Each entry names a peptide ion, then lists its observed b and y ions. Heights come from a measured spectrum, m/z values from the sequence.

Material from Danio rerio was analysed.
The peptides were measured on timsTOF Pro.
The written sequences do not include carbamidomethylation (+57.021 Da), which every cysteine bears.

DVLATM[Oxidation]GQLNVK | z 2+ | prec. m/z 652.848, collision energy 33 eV
215.10,19.4 <b2> | 246.18,88.7 <y2>
328.19,77.4 <b3> | 360.22,77.4 <y3>
399.22,79.1 <b4> | 500.27,35.5 <b5>
658.39,100.0 <y6> | 805.42,14.5 <y7>
832.39,35.5 <b8> | 906.47,17.7 <y8>
977.51,24.2 <y9> | 1158.58,35.5 <b11>

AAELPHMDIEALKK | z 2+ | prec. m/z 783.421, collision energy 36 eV
272.12,46.1 <b3> | 275.21,40.4 <y2>
385.21,12.5 <b4> | 388.29,38.5 <y3>
459.33,28.9 <y4> | 482.26,35.6 <b5>
588.37,60.6 <y5> | 619.32,8.7 <b6>
701.46,34.6 <y6> | 750.36,30.8 <b7>
816.48,100.0 <y7> | 865.39,27.9 <b8>
947.52,64.4 <y8> | 978.47,11.5 <b9>
1084.58,41.4 <y9> | 1107.51,23.1 <b10>
1178.55,9.6 <b11> | 1181.63,22.1 <y10>

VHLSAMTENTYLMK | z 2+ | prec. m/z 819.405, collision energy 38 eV
237.13,68.4 <b2> | 278.15,20.7 <y2>
350.22,100.0 <b3> | 391.24,12.5 <y3>
437.25,7.7 <b4> | 508.29,25.9 <b5>
554.30,7.0 <y4> | 639.33,16.9 <b6>
655.35,11.0 <y5> | 740.38,5.8 <b7>
769.39,9.5 <y6> | 869.42,5.5 <b8>
898.43,4.5 <y7> | 983.46,4.3 <b9>
999.48,5.3 <y8> | 1084.51,2.9 <b10>
1130.52,6.7 <y9> | 1201.56,5.2 <y10>
1247.57,1.3 <b11> | 1288.59,16.1 <y11>
1360.66,3.4 <b12> | 1401.68,9.6 <y12>
1491.70,2.6 <b13>

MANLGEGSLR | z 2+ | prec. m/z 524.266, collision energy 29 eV
288.20,25.2 <y2> | 317.13,47.1 <b3>
430.21,28.1 <b4> | 432.26,75.7 <y4>
561.30,51.0 <y5> | 618.32,100.0 <y6>
731.40,86.4 <y7> | 845.45,61.7 <y8>
916.48,22.8 <y9>

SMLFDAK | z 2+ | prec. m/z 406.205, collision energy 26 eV
218.15,30.4 <y2> | 219.08,14.1 <b2>
332.16,9.1 <b3> | 333.18,35.1 <y3>
480.25,100.0 <y4> | 593.33,82.8 <y5>
724.37,6.0 <y6>

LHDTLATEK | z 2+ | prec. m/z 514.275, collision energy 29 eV
251.15,33.8 <b2> | 276.16,21.5 <y2>
366.18,16.0 <b3> | 377.20,19.1 <y3>
448.24,22.5 <y4> | 467.22,34.5 <b4>
561.32,28.7 <y5> | 580.31,16.4 <b5>
651.35,16.7 <b6> | 662.37,53.9 <y6>
752.39,25.6 <b7> | 777.40,100.0 <y7>
881.44,22.2 <b8> | 914.46,8.5 <y8>

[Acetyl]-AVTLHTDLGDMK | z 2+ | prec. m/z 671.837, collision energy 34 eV
278.15,19.6 <y2> | 314.17,39.9 <b3>
393.18,37.8 <y3> | 427.26,14.7 <b4>
450.20,36.4 <y4> | 563.29,82.5 <y5>
564.31,32.2 <b5> | 665.36,20.3 <b6>
678.31,49.7 <y6> | 779.36,66.5 <y7>
780.39,44.8 <b7> | 893.47,6.3 <b8>
916.42,100.0 <y8> | 950.49,27.3 <b9>
1029.50,21.0 <y9> | 1065.52,14.0 <b10>
1130.55,29.4 <y10> | 1196.56,16.1 <b11>
1229.62,32.2 <y11>

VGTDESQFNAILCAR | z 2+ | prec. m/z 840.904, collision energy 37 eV
246.16,30.3 <y2> | 258.14,47.2 <b3>
373.17,32.4 <b4> | 406.19,33.1 <y3>
502.21,43.7 <b5> | 519.27,100.0 <y4>
589.25,19.0 <b6> | 632.35,50.7 <y5>
703.39,28.9 <y6> | 717.30,30.3 <b7>
817.43,63.4 <y7> | 864.37,8.5 <b8>
964.50,64.1 <y8> | 978.42,6.3 <b9>
1049.45,16.9 <b10> | 1092.56,11.3 <y9>
1162.54,35.9 <b11> | 1179.59,17.6 <y10>
1275.62,18.3 <b12> | 1308.64,17.6 <y11>

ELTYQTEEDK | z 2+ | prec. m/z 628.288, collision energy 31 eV
243.13,25.0 <b2> | 262.14,13.2 <y2>
344.18,49.3 <b3> | 391.18,29.0 <y3>
507.24,6.6 <b4> | 520.22,38.8 <y4>
621.27,43.4 <y5> | 749.33,100.0 <y6>
912.39,52.0 <y7> | 1013.44,54.6 <y8>
1126.53,5.9 <y9>

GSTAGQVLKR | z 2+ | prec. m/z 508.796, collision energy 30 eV
246.11,2.2 <b3> | 303.21,1.6 <y2>
317.15,1.9 <b4> | 374.17,4.2 <b5>
416.30,26.7 <y3> | 502.23,4.8 <b6>
515.37,24.5 <y4> | 601.29,1.7 <b7>
643.42,31.0 <y5> | 700.45,100.0 <y6>
714.38,3.0 <b8> | 771.48,50.7 <y7>
872.53,11.0 <y8>